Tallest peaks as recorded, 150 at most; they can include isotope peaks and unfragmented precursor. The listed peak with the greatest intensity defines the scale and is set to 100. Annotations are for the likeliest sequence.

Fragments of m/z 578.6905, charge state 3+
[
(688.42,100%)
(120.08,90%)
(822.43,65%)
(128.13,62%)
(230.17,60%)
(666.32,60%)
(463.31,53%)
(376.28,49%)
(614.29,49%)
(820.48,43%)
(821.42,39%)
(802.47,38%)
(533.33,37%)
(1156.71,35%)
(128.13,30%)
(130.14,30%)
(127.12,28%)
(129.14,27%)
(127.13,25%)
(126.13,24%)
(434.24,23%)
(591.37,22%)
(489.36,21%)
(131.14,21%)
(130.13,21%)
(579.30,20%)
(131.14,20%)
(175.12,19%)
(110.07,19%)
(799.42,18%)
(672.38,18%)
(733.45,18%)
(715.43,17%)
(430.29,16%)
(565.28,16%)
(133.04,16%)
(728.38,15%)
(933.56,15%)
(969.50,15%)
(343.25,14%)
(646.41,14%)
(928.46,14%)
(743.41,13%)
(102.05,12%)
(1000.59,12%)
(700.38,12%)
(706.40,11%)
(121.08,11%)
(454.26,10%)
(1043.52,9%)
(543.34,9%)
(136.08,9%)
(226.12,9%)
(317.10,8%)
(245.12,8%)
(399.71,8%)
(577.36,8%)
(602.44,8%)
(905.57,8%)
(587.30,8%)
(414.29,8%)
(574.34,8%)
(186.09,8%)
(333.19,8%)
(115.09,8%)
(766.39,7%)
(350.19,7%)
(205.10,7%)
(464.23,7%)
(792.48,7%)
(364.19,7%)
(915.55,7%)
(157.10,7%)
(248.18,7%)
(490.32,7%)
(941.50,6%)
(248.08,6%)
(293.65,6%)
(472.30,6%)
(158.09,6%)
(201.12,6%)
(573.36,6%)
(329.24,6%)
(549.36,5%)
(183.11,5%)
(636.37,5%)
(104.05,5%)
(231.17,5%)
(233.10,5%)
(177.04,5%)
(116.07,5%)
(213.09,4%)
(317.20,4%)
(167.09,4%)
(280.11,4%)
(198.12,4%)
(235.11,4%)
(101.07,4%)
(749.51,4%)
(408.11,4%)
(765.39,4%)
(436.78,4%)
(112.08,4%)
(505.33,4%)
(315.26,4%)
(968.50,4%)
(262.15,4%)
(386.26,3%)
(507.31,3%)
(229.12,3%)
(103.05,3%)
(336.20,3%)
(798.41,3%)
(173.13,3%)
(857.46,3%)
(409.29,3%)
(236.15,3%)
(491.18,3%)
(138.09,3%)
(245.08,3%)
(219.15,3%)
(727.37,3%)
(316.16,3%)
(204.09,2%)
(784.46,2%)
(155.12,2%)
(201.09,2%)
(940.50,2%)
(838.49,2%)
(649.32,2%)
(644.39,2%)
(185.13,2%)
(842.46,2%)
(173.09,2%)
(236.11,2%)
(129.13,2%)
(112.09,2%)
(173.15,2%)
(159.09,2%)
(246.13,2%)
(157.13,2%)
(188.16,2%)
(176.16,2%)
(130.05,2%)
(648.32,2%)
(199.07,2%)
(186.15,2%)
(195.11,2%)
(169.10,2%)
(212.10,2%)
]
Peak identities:
ion	m/z
y1 +K(+229.16)	376.28
y2 +S	463.31
y3 +Q	591.37
y4 +P	688.42
b1 +(+229.16)-V	329.24
b2 +G	386.26
b3 +F	533.33
b4 +L	646.41
b5 +S	733.45
b6 +S	820.48
b7 +L	933.56
y3-H2O	573.36
y3-NH3	574.34
y4-NH3^2	336.20
b5-H2O	715.43
b6-H2O	802.47
b7-H2O	915.55
a3	505.33
a6	792.48
a7	905.57
imm Q	101.07
imm F	120.08
whole tag	230.17
reporter	126.13
reporter	127.12
reporter	127.13
reporter	128.13
reporter	128.13
reporter	129.13
reporter	129.14
reporter	130.13
reporter	130.14
reporter	131.14
reporter	131.14
imm F+i	121.08
whole tag+i	231.17
Sequence: (+229.16)-VGFLSSLLPQSK(+229.16)
Confidence in the match: 0.99
Other candidates: none found
Modifications: a TMT 6/10/11-plex tag on the N-terminus and a TMT 6/10/11-plex tag on K12
Formula: C75[13C]8H138N16[15N]2O21
Monoisotopic mass: 1733.0493 Da
Intensity explained: 49%
Bonds covered: 11 of 11
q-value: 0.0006
From protein: WD repeat-containing protein 91 (WDR91, A4D1P6)

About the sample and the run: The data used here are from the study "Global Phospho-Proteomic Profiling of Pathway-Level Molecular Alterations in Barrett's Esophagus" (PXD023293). Species of origin: Homo sapiens. Recorded for this sample: material: esophageal biopsy; multiplexed: Barrett's esophagus, paired adjacent normal and non-Barrett's control biopsies. Protein digestion was performed with trypsin. Note that the instrument was Q Exactive HF-X. Fragment m/z values are singly charged equivalents where a charge could be assigned, and as recorded otherwise.